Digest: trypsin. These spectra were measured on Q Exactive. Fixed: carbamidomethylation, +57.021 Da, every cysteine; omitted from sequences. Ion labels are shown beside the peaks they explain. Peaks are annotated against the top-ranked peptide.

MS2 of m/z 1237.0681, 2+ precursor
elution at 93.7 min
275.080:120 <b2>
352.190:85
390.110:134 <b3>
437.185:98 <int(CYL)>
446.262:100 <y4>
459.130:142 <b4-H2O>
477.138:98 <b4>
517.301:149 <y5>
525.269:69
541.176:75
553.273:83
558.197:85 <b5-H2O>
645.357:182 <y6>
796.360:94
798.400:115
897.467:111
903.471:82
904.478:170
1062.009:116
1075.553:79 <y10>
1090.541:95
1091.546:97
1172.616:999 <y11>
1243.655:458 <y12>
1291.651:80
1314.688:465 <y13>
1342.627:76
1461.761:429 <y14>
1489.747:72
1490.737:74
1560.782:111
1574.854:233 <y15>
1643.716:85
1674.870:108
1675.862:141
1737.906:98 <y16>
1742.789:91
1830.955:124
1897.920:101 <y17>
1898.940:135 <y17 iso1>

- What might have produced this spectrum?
  CNDSVCYLFAAPSETIQAAVEK (0.99)